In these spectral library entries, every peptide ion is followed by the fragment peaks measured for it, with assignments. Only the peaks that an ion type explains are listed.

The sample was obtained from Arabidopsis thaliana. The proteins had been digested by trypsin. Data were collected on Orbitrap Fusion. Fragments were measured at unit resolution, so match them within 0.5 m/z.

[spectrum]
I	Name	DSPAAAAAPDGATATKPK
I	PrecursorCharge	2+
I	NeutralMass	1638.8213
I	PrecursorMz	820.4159
m/z height assignment
175.2 3 a2
185.2 3 b2-18
226.1 3 y2-18
244.2 7 y2
282.1 5 b3-18
300.2 6 b3
371.2 14 b4
372.1 5 b4 isotope
442.2 20 b5
473.2 7 y4
495.3 9 b6-18
513.2 21 b6
566.3 10 b7-18
584.2 22 b7
585.3 6 b7 isotope
600.0 7 y13(2+)
655.3 33 b8
656.5 7 b8 isotope
719.6 58 y16(2+)
985.6 100 y10
986.5 39 y10 isotope
1038.7 3 y11-18
1056.6 36 y11
1057.7 23 y11 isotope
1127.6 38 y12
1128.6 24 y12 isotope
1149.7 9 b14-18
1150.6 5 b14-18 isotope
1198.6 28 y13
1199.7 20 y13 isotope
1269.7 8 y14
1270.8 7 y14 isotope
1340.9 3 y15
1341.7 3 y15 isotope
Match probability: 0.99

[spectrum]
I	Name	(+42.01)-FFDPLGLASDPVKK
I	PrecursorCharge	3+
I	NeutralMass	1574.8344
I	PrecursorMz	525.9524
m/z height assignment
129.1 22 y1-18
147.2 30 y1
162.1 93 a1
236.4 22 y4(2+)
243.2 23 y7-18(3+) or y7-17(3+)
309.3 37 a2
337.2 30 b2
372.6 26 y7(2+)
452.2 94 b3
471.3 90 y4
549.2 63 b4
563.0 65 y11(2+)
611.7 19 y12-18(2+)
620.6 74 y12(2+)
673.4 72 y6
674.4 22 y6 isotope
694.1 25 y13(2+)
719.4 86 b6
720.4 31 b6 isotope
744.5 100 y7
745.5 44 y7 isotope
814.5 8 b7-18
832.4 7 b7
857.6 14 y8
903.4 6 b8
914.6 67 y9
915.6 36 y9 isotope
1027.8 4 y10
1124.9 6 y11
1301.7 2 b12
Match probability: 0.90